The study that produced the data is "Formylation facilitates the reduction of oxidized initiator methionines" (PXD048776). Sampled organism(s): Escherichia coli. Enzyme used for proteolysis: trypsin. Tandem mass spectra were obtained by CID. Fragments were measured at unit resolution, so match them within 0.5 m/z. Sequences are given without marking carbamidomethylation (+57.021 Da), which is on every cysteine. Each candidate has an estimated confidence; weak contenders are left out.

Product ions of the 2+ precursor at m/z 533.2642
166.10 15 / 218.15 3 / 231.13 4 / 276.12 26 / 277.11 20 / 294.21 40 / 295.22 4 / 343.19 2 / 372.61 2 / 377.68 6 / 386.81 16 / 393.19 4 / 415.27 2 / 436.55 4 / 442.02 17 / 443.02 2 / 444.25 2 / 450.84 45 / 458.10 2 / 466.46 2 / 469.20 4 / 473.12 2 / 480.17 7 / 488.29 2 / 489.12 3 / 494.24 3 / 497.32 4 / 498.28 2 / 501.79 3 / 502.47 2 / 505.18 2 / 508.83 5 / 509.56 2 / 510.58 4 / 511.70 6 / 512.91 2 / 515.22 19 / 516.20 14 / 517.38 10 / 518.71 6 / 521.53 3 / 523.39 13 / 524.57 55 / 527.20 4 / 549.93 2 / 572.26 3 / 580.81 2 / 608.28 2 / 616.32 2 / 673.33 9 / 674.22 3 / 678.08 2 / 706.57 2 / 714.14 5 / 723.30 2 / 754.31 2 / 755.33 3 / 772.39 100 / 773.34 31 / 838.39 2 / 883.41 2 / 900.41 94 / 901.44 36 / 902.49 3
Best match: KVDDNTVQF
Confidence: firm, 99%
Mods: none
Monoisotopic mass: 1064.5138 Da
Precursor error: +0.0 ppm
Intensity explained: 70%
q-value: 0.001
From protein: Dipeptide-binding protein (dppA, P23847)
Protein positions: 157-165
Protein's organism: Escherichia coli
Measured neutral mass: 1064.514 Da
What each peak is: {"772.39": "b7", "900.41": "b8", "524.57": "precursor-H2O^2", "450.84": "b8^2", "294.21": "y2", "901.44": "b8+i", "773.34": "b7+i", "276.12": "y2-H2O", "386.81": "b7^2", "166.10": "y1", "673.33": "b6", "393.19": "y3", "572.26": "b5", "674.22": "b6+i", "755.33": "b7-NH3", "494.24": "y4", "458.10": "b4", "883.41": "b8-NH3", "723.30": "y6", "343.19": "b3"}